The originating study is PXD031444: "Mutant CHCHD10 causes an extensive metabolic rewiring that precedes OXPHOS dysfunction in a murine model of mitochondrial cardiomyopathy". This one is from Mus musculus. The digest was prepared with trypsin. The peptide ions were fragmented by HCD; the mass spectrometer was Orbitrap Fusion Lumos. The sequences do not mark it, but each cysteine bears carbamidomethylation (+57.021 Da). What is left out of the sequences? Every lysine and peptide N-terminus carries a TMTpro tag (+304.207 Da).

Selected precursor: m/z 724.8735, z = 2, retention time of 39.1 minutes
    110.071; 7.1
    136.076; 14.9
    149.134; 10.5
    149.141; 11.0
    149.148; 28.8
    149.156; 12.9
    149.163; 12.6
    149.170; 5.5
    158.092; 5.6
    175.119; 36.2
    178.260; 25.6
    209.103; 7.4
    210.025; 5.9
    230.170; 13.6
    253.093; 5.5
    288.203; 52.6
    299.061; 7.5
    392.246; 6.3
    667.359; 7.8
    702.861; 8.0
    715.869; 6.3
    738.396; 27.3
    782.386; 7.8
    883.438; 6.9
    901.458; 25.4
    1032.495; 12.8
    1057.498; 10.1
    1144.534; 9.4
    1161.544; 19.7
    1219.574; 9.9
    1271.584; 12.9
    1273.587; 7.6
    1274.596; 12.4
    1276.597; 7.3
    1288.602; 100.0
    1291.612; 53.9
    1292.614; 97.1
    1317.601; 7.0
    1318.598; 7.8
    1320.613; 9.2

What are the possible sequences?
SSSTAYMELR
Probability: 0.99

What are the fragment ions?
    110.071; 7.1 ?
    136.076; 14.9 Y immonium
    149.134; 10.5 ?
    149.141; 11.0 ?
    149.148; 28.8 ?
    149.156; 12.9 ?
    149.163; 12.6 ?
    149.170; 5.5 ?
    158.092; 5.6 y1-17
    175.119; 36.2 y1
    178.260; 25.6 ?
    209.103; 7.4 ?
    210.025; 5.9 ?
    230.170; 13.6 ?
    253.093; 5.5 ?
    288.203; 52.6 y2
    299.061; 7.5 ?
    392.246; 6.3 b1
    667.359; 7.8 b4
    702.861; 8.0 ?
    715.869; 6.3 parent-18^2
    738.396; 27.3 b5
    782.386; 7.8 y6
    883.438; 6.9 y7
    901.458; 25.4 b6
    1032.495; 12.8 b7
    1057.498; 10.1 y9
    1144.534; 9.4 ?
    1161.544; 19.7 b8
    1219.574; 9.9 ?
    1271.584; 12.9 ?
    1273.587; 7.6 ?
    1274.596; 12.4 ?
    1276.597; 7.3 ?
    1288.602; 100.0 ?
    1291.612; 53.9 ?
    1292.614; 97.1 ?
    1317.601; 7.0 ?
    1318.598; 7.8 ?
    1320.613; 9.2 ?